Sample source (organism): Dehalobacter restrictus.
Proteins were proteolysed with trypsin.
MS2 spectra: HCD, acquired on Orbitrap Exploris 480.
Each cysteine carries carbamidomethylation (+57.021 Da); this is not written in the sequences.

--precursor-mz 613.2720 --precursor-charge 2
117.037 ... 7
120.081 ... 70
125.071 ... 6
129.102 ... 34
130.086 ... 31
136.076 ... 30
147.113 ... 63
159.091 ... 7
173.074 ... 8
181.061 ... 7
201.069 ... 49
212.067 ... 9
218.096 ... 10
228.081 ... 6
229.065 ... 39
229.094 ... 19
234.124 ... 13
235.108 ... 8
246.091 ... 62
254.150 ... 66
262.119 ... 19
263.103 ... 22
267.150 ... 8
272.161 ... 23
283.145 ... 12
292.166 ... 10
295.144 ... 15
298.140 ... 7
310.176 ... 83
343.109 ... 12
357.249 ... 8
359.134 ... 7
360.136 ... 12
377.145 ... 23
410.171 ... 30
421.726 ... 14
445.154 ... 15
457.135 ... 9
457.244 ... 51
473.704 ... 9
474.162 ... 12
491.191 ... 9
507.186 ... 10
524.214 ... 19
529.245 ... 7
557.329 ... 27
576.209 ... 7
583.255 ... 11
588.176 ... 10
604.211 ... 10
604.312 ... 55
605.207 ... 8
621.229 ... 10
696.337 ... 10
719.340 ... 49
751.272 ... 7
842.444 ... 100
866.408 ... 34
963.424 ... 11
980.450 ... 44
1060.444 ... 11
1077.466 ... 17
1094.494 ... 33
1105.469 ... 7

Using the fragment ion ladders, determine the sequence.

The precursor at m/z 613.2720 with charge 2+ has a neutral mass of 1224.529 Da.

y ladder as read from the C-terminus, with water plus a proton (19.018) as the base:
y1 147.113: +128.095 = K
y2 310.176: +163.063 = Y
y3 457.244: +147.068 = F
y4 604.312: +147.068 = F
y5 719.340: +115.028 = D
y6 866.408: +147.068 = F
y7 980.450: +114.042 = N
y8 1094.494: +114.044 = N
Last y ion to MH+: 131.04 = M

For the b series, read from the N-terminus and start from a proton (1.007):
b2 246.091: +245.084 = a gap that fits M + N (order open)
b3 360.136: +114.045 = N

The match is MNNFDFFYK (calculated mass 1224.527 Da).

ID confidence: 0.99
Assignments: 147.11 is y1; 310.18 is y2; 457.24 is y3; 604.31 is y4; 719.34 is y5; 866.41 is y6; 980.45 is y7; 1094.49 is y8; 246.09 is b2; 360.14 is b3; 129.10 is y1-H2O; 130.09 is y1-NH3; 292.17 is y2-H2O; 963.42 is y7-NH3; 1077.47 is y8-NH3; 228.08 is b2-H2O; 229.07 is b2-NH3; 343.11 is b3-NH3; 605.21 is b5-NH3; 218.10 is a2; 229.09 is internal NN; 234.12 is internal NF-CO; 235.11 is internal FD-CO; 262.12 is internal NF; 263.10 is internal FD; 267.15 is internal FF-CO; 295.14 is internal FF; 377.15 is internal NFD; 410.17 is internal FDF; 491.19 is internal NNFD; 524.21 is internal NFDF; 120.08 is immonium F; 136.08 is immonium Y